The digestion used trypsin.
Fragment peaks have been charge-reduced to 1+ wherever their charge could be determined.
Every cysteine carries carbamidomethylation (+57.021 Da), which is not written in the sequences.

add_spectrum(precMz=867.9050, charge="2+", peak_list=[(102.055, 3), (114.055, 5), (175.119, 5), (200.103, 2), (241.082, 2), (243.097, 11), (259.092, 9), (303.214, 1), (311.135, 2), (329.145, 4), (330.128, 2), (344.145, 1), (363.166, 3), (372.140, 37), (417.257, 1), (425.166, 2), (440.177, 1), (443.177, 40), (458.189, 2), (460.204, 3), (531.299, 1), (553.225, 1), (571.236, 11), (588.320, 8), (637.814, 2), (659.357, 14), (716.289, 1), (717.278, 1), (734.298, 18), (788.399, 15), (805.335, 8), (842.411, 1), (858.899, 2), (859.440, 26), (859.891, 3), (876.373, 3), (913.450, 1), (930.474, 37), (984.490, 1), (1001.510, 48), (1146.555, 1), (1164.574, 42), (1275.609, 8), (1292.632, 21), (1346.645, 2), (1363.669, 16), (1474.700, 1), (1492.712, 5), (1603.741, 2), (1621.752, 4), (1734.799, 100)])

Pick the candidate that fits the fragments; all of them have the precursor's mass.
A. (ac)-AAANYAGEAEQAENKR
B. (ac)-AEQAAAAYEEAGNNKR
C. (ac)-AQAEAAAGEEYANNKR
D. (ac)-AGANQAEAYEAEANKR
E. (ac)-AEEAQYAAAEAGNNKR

E fits best.

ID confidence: 0.99
Matched peaks:
- 102.06: E immonium
- 114.06: b1
- 175.12: y1
- 200.10: internal AQ
- 241.08: internal EE-H2O
- 243.10: b2
- 259.09: internal EE
- 303.21: y2
- 311.14: internal EAQ-H2O
- 329.15: internal EAQ
- 330.13: internal EEA
- 344.15: a3
- 363.17: internal AQY
- 372.14: b3
- 417.26: y3
- 425.17: b4-H2O
- 443.18: b4
- 458.19: internal EEAQ
- 531.30: y4
- 553.23: b5-H2O
- 571.24: b5
- 588.32: y5
- 637.81: y12-H2O(2+)
- 659.36: y6
- 716.29: b6-H2O
- 717.28: b6-NH3
- 734.30: b6
- 788.40: y7
- 805.34: b7
- 842.41: y8-NH3
- 858.90: parent-H2O(2+)
- 859.44: y8
- 876.37: b8
- 913.45: y9-NH3
- 930.47: y9
- 984.49: y10-NH3
- 1001.51: y10
- 1146.56: y11-H2O
- 1164.57: y11
- 1275.61: y12-NH3
- 1292.63: y12
- 1346.65: y13-NH3
- 1363.67: y13
- 1474.70: y14-H2O
- 1492.71: y14
- 1603.74: y15-H2O
- 1621.75: y15
- 1734.80: parent